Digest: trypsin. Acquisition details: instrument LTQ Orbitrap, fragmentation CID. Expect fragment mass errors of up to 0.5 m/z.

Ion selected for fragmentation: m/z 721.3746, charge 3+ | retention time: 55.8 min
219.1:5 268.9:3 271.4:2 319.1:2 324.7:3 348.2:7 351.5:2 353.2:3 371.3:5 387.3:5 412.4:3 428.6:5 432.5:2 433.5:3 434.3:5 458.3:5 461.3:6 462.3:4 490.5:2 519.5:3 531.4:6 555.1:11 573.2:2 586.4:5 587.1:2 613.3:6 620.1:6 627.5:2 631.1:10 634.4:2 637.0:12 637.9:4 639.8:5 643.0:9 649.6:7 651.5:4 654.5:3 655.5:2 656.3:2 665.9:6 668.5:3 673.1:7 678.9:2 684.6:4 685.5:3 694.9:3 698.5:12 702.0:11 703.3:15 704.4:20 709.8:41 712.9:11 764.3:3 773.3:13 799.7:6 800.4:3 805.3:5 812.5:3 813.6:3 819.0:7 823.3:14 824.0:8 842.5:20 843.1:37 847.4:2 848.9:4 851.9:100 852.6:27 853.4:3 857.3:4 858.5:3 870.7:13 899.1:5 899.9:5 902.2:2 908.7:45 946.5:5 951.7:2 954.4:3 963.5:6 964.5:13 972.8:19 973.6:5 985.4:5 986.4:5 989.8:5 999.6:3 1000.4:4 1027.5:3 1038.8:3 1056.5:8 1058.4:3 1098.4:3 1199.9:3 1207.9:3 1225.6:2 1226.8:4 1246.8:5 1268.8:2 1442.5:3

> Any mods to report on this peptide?
None to report.

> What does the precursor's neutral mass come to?
That works out to 2161.102 Da: (m/z − 1.00728) × 3.

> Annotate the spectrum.
y7 (698.5), y9 (870.7), y11 (1056.5), y12(2+) (586.4), y17(2+) (823.3), y18(2+) (851.9), y20(2+) (972.8), b2 (219.1), b3 (348.2), b4 (461.3), y15-18(2+) (712.9), y18-18(2+) (842.5), y20-18(3+) (643.0)

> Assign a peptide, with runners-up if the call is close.
FAELGTTPSSDADATPAALKAK
Confidence: 99%
Next best: none in contention

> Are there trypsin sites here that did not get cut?
Yes, 1; the enzyme did not cut after K20.

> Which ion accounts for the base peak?
The ion at m/z 851.9 is y18(2+), corresponding to the last 18 residues (GTTPSSDADATPAALKAK), charge 2+.

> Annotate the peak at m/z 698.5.
That peak, m/z 698.5, is y7: the last 7 residues (PAALKAK), charge 1+.